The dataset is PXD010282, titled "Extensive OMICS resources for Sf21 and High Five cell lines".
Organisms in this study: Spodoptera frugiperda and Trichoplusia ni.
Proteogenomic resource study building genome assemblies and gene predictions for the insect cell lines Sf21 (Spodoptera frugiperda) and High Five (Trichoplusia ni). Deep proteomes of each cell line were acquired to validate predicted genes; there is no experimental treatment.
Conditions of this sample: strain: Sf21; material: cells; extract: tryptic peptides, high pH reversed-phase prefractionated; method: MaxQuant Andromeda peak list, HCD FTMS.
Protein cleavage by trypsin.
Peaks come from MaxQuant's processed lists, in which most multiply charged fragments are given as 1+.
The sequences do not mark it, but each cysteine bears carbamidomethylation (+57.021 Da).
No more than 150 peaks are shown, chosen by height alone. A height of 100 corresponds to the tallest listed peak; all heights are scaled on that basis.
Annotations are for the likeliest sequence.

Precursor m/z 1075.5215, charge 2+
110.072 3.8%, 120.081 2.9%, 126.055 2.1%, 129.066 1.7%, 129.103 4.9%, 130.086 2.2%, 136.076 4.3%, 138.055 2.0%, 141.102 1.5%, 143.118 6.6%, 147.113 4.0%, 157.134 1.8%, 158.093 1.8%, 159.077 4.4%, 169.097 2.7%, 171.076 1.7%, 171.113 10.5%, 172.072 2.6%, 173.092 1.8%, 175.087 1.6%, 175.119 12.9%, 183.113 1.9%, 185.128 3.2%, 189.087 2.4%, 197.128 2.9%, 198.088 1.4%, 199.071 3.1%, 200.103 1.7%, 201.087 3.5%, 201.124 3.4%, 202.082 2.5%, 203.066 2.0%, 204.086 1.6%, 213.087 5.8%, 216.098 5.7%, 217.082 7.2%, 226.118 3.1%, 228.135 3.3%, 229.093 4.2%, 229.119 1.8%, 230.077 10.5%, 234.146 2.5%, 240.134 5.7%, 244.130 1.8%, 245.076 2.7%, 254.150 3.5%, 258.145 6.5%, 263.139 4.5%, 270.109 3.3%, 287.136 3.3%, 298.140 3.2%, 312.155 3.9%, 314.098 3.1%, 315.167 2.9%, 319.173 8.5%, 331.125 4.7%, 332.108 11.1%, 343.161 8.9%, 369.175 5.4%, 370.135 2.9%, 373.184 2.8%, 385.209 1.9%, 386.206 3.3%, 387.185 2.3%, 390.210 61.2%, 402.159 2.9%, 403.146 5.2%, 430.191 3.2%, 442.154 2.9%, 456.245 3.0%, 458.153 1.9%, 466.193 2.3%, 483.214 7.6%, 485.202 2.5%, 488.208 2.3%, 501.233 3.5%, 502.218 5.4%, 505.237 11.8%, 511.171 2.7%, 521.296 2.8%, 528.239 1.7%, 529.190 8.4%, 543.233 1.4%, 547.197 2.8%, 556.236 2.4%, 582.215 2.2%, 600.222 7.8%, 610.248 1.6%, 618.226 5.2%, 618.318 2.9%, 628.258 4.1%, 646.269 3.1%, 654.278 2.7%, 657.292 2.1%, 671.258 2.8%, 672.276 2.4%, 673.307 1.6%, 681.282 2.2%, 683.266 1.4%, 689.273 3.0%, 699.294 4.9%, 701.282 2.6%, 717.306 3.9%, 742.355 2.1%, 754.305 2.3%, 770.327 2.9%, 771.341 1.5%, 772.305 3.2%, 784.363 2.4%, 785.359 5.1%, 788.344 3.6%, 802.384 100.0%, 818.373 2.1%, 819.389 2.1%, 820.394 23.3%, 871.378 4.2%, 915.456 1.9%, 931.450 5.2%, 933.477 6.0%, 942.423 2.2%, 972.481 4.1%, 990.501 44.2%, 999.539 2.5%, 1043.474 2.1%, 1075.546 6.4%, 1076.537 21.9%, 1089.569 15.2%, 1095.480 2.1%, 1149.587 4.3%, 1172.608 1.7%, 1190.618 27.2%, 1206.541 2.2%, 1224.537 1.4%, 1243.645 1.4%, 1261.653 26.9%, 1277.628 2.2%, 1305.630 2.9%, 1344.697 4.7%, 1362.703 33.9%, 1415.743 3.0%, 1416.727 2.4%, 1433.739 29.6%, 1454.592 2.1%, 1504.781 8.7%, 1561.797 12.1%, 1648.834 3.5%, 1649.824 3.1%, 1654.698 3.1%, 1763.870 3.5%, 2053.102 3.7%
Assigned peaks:
175.12: y1 +R
319.17: y3 +GS
390.21: y4 +A
505.24: y5 +D
618.32: y6 +I
1433.74: y14
1504.78: y15 +A
1561.80: y16 +G
1648.83: y17 +S
1763.87: y18 +D
171.11: b2 +VA
258.15: b3 +S
387.19: b4 +E
502.22: b5 +D
646.27: b7 +SG
717.31: b8 +A
158.09: y1-NH3
373.18: y4-NH3
488.21: y5-NH3
240.13: b3-H2O
369.18: b4-H2O
628.26: b7-H2O
699.29: b8-H2O
143.12: a2
198.09: int. SGA-H2O
216.10: int. SGA
314.10: int. SED-H2O
331.13: int. DSGA
332.11: int. SED
403.15: int. ASED
1649.82: y17 isotope
Possible peptides:
1. VASEDSGASTATVGLWIDAGSR: medium, 75%
2. other: very low, 25%